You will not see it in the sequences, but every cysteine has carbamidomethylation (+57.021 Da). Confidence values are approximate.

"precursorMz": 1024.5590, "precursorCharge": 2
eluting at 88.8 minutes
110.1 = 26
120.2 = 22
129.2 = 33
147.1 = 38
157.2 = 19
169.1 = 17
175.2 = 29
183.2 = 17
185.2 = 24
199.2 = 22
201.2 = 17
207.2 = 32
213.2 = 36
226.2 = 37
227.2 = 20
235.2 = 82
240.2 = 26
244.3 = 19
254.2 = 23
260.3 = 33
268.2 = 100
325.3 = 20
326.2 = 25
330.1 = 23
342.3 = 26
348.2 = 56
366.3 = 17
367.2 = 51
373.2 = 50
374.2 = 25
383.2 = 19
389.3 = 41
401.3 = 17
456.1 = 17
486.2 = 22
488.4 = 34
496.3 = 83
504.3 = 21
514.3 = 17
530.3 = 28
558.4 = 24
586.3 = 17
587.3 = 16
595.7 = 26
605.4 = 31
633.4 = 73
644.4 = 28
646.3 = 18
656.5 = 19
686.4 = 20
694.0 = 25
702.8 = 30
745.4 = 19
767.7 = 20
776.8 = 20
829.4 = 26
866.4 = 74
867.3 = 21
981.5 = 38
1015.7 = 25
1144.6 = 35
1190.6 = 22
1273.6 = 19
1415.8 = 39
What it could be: {"[+26.0157]-IQVEHPVTEMITGVDLIK": 0.90}
Error: +0.5 ppm; Matched intensity: 39%; Neutral mass: 2047.103 Da; Residues whose order the peaks leave open: I1-Q2, P6-V7, T8-E9
Peak labels:
- y1, 147.1
- y2, 260.3
- y3, 373.2
- y4, 488.4
- y5, 587.3
- y6, 644.4
- y7, 745.4
- y13, 1415.8
- b2, 268.2
- b3, 367.2
- b4, 496.3
- b5, 633.4
- b7, 829.4
- b9^2, 530.3
- b10, 1190.6
- y1-H2O, 129.2
- a2, 240.2
- prec-H2O^2, 1015.7
- immonium H, 110.1

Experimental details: Sampled organism(s): Salmonella phage SPN3US. Experimental condition: material: cells; medium: M9CA medium with glucose. The peptides come from proteins digested with trypsin. Data were collected on Orbitrap Fusion Lumos. Low-resolution MS/MS; allow 0.5 m/z on fragment masses.